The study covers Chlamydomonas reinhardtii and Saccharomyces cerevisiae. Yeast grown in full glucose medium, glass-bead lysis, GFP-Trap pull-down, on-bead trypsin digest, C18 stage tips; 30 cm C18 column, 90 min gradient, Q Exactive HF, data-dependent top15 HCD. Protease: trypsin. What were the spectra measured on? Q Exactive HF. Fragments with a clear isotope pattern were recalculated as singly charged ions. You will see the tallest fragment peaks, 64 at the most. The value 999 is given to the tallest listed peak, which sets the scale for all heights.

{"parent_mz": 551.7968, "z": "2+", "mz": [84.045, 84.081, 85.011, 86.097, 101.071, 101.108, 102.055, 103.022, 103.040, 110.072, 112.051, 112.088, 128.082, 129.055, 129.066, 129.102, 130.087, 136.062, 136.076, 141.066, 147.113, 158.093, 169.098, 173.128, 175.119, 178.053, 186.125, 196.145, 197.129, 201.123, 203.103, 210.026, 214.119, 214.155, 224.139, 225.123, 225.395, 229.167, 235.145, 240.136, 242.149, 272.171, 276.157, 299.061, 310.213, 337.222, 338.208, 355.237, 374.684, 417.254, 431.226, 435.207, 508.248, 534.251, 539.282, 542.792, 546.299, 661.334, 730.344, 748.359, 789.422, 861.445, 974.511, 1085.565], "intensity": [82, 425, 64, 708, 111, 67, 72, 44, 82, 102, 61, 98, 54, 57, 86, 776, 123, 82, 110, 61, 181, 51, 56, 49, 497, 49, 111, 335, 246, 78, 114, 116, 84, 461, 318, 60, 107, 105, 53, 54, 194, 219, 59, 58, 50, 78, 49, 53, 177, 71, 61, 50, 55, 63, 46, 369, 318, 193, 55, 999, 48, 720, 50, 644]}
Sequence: QLISDENKR (99%)
Molecular formula: C45H79N15O17
Monoisotopic mass: 1101.5778 Da
Mass error: +1.1 ppm
Explained intensity: 58%
Bond coverage: 6 of 8
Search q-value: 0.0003
Species: Saccharomyces cerevisiae
Neutral mass: 1101.579 Da
Stretches of unproven order: Q1-L2, N7-K8
Assigned peaks:
748.359 y6
861.445 y7
86.097 Imm-L/I
175.119 y1
214.155 a2
84.081 Imm-K-NH3
542.792 parent-H2O 2+
224.139 b2-H2O
546.299 y4
242.149 b2
661.334 y5
374.684 y6 2+
101.071 a1
112.088 Imm-R-NH3
84.045 Imm-E-H2O
201.123 IS internal
337.222 b3-H2O
102.055 Imm-E
417.254 y3
101.108 Imm-K
431.226 y7 2+
225.123 b2-NH3
730.344 y6-H2O
355.237 b3
158.093 y1-NH3
173.128 IS-CO internal
338.208 b3-NH3
539.282 b5-H2O